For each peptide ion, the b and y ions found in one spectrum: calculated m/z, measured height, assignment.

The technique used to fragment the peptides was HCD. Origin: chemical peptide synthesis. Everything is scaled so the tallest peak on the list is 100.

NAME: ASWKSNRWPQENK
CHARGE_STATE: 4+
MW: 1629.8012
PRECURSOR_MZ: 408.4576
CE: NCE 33
No.                       mz                        Relative intensity (%)    ion
-------------------------------------------------------------------------------------------------------
1                         131.081                   36                        y2^2+
2                         147.113                   29                        y1
3                         159.076                   21                        b2
4                         261.156                   48                        y2
5                         308.158                   2                         y5^2+
6                         390.198                   12                        y3
7                         415.717                   3                         b7^2+
8                         429.558                   5                         y10^3+
9                         479.249                   4                         y7^2+
10                        491.585                   7                         y11^3+
11                        518.257                   7                         y4
12                        520.595                   11                        y12^3+
13                        536.270                   10                        y8^2+
14                        557.283                   2                         b9^2+
15                        579.786                   100                       y9^2+
16                        615.310                   26                        y5
17                        643.834                   84                        y10^2+
18                        736.873                   2                         y11^2+
19                        801.389                   5                         y6
20                        830.427                   1                         b7
21                        957.490                   2                         y7
22                        1071.533                  3                         y8
23                        1158.565                  6                         y9
//

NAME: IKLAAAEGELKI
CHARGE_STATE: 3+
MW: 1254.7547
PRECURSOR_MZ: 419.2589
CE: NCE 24
No.                       mz                        Relative intensity (%)    ion
-------------------------------------------------------------------------------------------------------
1                         132.102                   12                        y1
2                         242.186                   24                        b2
3                         249.176                   6                         b5^2+
4                         260.197                   34                        y2
5                         280.176                   11                        y5^2+
6                         284.694                   10                        b6^2+
7                         344.697                   4                         y6^2+
8                         349.216                   17                        b7^2+
9                         355.270                   2                         b3
10                        373.281                   33                        y3
11                        377.727                   2                         b8^2+
12                        380.216                   6                         y7^2+
13                        415.735                   1                         y8^2+
14                        426.307                   6                         b4
15                        442.248                   2                         b9^2+
16                        497.345                   34                        b5
17                        498.790                   2                         b10^2+
18                        502.324                   10                        y4
19                        507.795                   1                         y10^2+
20                        559.345                   100                       y5
21                        562.837                   14                        b11^2+
22                        568.382                   42                        b6
23                        571.843                   23                        y11^2+
24                        688.388                   27                        y6
25                        697.424                   6                         b7
26                        754.446                   3                         b8
27                        759.425                   6                         y7
28                        830.462                   3                         y8
29                        883.488                   5                         b9
30                        901.499                   2                         y9
31                        996.572                   4                         b10
//

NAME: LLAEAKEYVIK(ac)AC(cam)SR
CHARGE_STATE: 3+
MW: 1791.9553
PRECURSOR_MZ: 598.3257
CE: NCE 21
No.                       mz                        Relative intensity (%)    ion
-------------------------------------------------------------------------------------------------------
1                         175.119                   1                         y1
2                         227.175                   17                        b2
3                         262.151                   1                         y2
4                         298.213                   4                         b3
5                         332.166                   7                         y5^2+
6                         388.708                   17                        y6^2+
7                         422.182                   9                         y3
8                         438.242                   1                         y7^2+
9                         459.750                   2                         b8^2+
10                        493.219                   23                        y4
11                        498.292                   2                         b5
12                        509.284                   7                         b9^2+
13                        565.826                   2                         b10^2+
14                        648.342                   2                         y10^2+
15                        650.879                   13                        b11^2+
16                        663.324                   23                        y5
17                        683.861                   7                         y11^2+
18                        686.398                   2                         b12^2+
19                        748.382                   11                        y12^2+
20                        776.408                   16                        y6
21                        783.901                   100                       y13^2+
22                        840.443                   11                        y14^2+
23                        918.493                   7                         b8
24                        1017.562                  17                        b9
25                        1130.646                  5                         b10
//

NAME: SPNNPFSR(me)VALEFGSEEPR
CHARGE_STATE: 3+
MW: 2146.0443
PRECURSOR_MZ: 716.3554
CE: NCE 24
No.                       mz                        Relative intensity (%)    ion
-------------------------------------------------------------------------------------------------------
1                         185.092                   9                         b2
2                         272.172                   34                        y2
3                         299.135                   3                         b3
4                         401.214                   11                        y3
5                         411.193                   11                        y7^2+
6                         413.178                   33                        b4
7                         457.728                   4                         b8^2+
8                         475.714                   4                         y8^2+
9                         507.262                   17                        b9^2+
10                        530.257                   9                         y4
11                        532.256                   5                         y9^2+
12                        542.780                   45                        b10^2+
13                        599.322                   39                        b11^2+
14                        617.289                   20                        y5
15                        663.844                   71                        b12^2+
16                        674.310                   74                        y6
17                        702.367                   4                         y12^2+
18                        737.378                   37                        b13^2+
19                        745.884                   4                         y13^2+
20                        765.889                   15                        b14^2+
21                        809.405                   6                         b15^2+
22                        819.418                   5                         y14^2+
23                        821.379                   57                        y7
24                        867.944                   100                       y15^2+
25                        873.926                   7                         b16^2+
26                        924.966                   25                        y16^2+
27                        938.447                   18                        b17^2+
28                        950.421                   34                        y8
29                        981.987                   20                        y17^2+
30                        1013.516                  3                         b9
31                        1063.505                  23                        y9
32                        1084.553                  8                         b10
33                        1134.543                  8                         y10
34                        1197.637                  5                         b11
35                        1326.680                  4                         b12
//

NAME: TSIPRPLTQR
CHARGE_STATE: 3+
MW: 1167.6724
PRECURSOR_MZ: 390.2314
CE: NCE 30
No.                       mz                        Relative intensity (%)    ion
-------------------------------------------------------------------------------------------------------
1                         175.119                   11                        y1
2                         189.087                   8                         b2
3                         385.735                   3                         y6^2+
4                         404.225                   2                         y3
5                         434.262                   100                       y7^2+
6                         490.804                   37                        y8^2+
7                         534.320                   48                        y9^2+
8                         614.362                   20                        y5
//

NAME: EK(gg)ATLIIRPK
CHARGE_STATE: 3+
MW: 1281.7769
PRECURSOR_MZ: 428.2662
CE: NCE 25
No.                       mz                        Relative intensity (%)    ion
-------------------------------------------------------------------------------------------------------
1                         147.113                   2                         y1
2                         244.166                   4                         y2
3                         257.179                   7                         y4^2+
4                         313.721                   21                        y5^2+
5                         329.182                   1                         b5^2+
6                         370.263                   5                         y6^2+
7                         372.188                   4                         b2
8                         400.267                   15                        y3
9                         420.787                   2                         y7^2+
10                        443.225                   2                         b3
11                        456.305                   8                         y8^2+
12                        513.351                   100                       y4
13                        544.273                   5                         b4
14                        568.843                   2                         b9^2+
15                        626.435                   50                        y5
16                        657.357                   20                        b5
17                        739.519                   9                         y6
18                        770.441                   2                         b6
19                        840.567                   2                         y7
20                        911.604                   1                         y8
//

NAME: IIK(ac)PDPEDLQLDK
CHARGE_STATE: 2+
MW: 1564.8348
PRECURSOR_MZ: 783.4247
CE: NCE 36
No.                       mz                        Relative intensity (%)    ion
-------------------------------------------------------------------------------------------------------
1                         147.113                   10                        y1
2                         227.175                   23                        b2
3                         262.140                   12                        y2
4                         375.224                   11                        y3
5                         397.281                   33                        b3
6                         479.248                   13                        y8^2+
7                         503.282                   17                        y4
8                         585.288                   6                         y10^2+
9                         616.366                   23                        y5
10                        670.341                   7                         y11^2+
11                        731.393                   14                        y6
12                        860.436                   4                         y7
13                        957.489                   100                       y8
14                        1072.516                  12                        y9
15                        1169.568                  59                        y10
16                        1339.674                  5                         y11
//

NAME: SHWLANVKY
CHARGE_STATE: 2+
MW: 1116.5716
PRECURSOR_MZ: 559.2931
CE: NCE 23
No.                       mz                        Relative intensity (%)    ion
-------------------------------------------------------------------------------------------------------
1                         182.081                   7                         y1
2                         225.098                   100                       b2
3                         310.176                   24                        y2
4                         404.709                   1                         b7^2+
5                         409.245                   4                         y3
6                         411.178                   32                        b3
7                         468.756                   9                         b8^2+
8                         515.777                   13                        y8^2+
9                         523.287                   5                         y4
10                        524.262                   13                        b4
11                        594.325                   15                        y5
12                        595.299                   12                        b5
13                        707.409                   27                        y6
14                        709.342                   26                        b6
15                        808.410                   79                        b7
16                        893.488                   95                        y7
17                        936.505                   7                         b8
//

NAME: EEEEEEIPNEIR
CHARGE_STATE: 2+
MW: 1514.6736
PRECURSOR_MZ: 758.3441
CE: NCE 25
No.                       mz                        Relative intensity (%)    ion
-------------------------------------------------------------------------------------------------------
1                         175.119                   2                         y1
2                         259.092                   17                        b2
3                         288.203                   3                         y2
4                         388.135                   10                        b3
5                         517.178                   6                         b4
6                         531.289                   2                         y4
7                         628.341                   100                       y5
8                         646.220                   5                         b5
9                         741.425                   17                        y6
10                        775.263                   12                        b6
11                        870.468                   16                        y7
12                        888.347                   8                         b7
13                        999.511                   12                        y8
14                        1128.553                  7                         y9
15                        1257.596                  5                         y10
//

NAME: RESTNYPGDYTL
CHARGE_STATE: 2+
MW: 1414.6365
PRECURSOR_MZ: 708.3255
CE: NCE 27
No.                       mz                        Relative intensity (%)    ion
-------------------------------------------------------------------------------------------------------
1                         132.102                   3                         y1
2                         233.150                   25                        y2
3                         376.172                   1                         b6^2+
4                         396.213                   2                         y3
5                         424.698                   2                         b7^2+
6                         474.231                   2                         b4
7                         510.723                   7                         b9^2+
8                         588.274                   13                        b5
9                         592.254                   4                         b10^2+
10                        642.778                   17                        b11^2+
11                        665.314                   48                        y6
12                        751.337                   100                       b6
13                        828.377                   4                         y7
14                        848.390                   2                         b7
15                        905.411                   6                         b8
16                        1020.438                  49                        b9
17                        1183.501                  30                        b10
18                        1284.549                  5                         b11
//

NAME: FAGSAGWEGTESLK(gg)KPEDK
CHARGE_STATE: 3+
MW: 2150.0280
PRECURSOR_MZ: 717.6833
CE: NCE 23
No.                       mz                        Relative intensity (%)    ion
-------------------------------------------------------------------------------------------------------
1                         147.113                   6                         y1
2                         219.113                   42                        b2
3                         276.134                   8                         b3
4                         363.166                   10                        b4
5                         434.203                   10                        b5
6                         488.235                   9                         y4
7                         673.352                   8                         y11^2+
8                         737.873                   9                         y12^2+
9                         830.912                   12                        y13^2+
10                        858.468                   4                         y6
11                        859.423                   48                        y14^2+
12                        894.942                   23                        y15^2+
13                        938.458                   15                        y16^2+
14                        966.969                   100                       y17^2+
15                        1002.487                  17                        y18^2+
16                        1002.969                  35                        b18^2+
//

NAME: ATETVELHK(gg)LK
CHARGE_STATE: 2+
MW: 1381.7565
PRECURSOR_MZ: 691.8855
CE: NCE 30
No.                       mz                        Relative intensity (%)    ion
-------------------------------------------------------------------------------------------------------
1                         147.113                   18                        y1
2                         173.092                   26                        b2
3                         260.197                   14                        y2
4                         302.135                   7                         b3
5                         376.742                   3                         y5^2+
6                         403.182                   24                        b4
7                         441.264                   3                         y6^2+
8                         490.798                   10                        y7^2+
9                         502.251                   6                         b5
10                        502.335                   37                        y3
11                        541.322                   38                        y8^2+
12                        605.843                   42                        y9^2+
13                        631.293                   8                         b6
14                        639.394                   60                        y4
15                        656.367                   33                        y10^2+
16                        752.478                   47                        y5
17                        881.520                   100                       y6
18                        980.589                   50                        y7
19                        1081.636                  50                        y8
20                        1123.574                  8                         b9
21                        1210.679                  23                        y9
22                        1236.658                  12                        b10
//

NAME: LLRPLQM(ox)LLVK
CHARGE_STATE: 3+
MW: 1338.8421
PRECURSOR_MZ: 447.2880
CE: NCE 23
No.                       mz                        Relative intensity (%)    ion
-------------------------------------------------------------------------------------------------------
1                         147.113                   7                         y1
2                         192.142                   1                         b3^2+
3                         227.175                   9                         b2
4                         246.181                   6                         y2
5                         297.210                   3                         b5^2+
6                         310.196                   2                         y5^2+
7                         359.265                   6                         y3
8                         361.240                   17                        b6^2+
9                         374.225                   3                         y6^2+
10                        383.277                   5                         b3
11                        434.757                   15                        b7^2+
12                        472.349                   11                        y4
13                        479.294                   4                         y8^2+
14                        491.299                   8                         b8^2+
15                        547.841                   6                         b9^2+
16                        557.344                   91                        y9^2+
17                        593.413                   11                        b5
18                        597.376                   2                         b10^2+
19                        613.886                   100                       y10^2+
20                        619.385                   21                        y5
21                        721.472                   5                         b6
22                        747.443                   5                         y6
23                        868.507                   3                         b7
24                        981.591                   2                         b8
//

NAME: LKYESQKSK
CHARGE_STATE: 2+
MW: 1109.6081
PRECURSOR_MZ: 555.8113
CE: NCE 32
No.                       mz                        Relative intensity (%)    ion
-------------------------------------------------------------------------------------------------------
1                         147.113                   6                         y1
2                         234.145                   9                         y2
3                         242.186                   23                        b2
4                         362.240                   5                         y3
5                         405.250                   7                         b3
6                         435.222                   3                         y7^2+
7                         499.269                   38                        y8^2+
8                         534.292                   2                         b4
9                         577.330                   16                        y5
10                        706.373                   19                        y6
11                        749.383                   2                         b6
12                        869.436                   100                       y7
13                        877.478                   3                         b7
14                        964.510                   2                         b8
15                        997.531                   4                         y8
//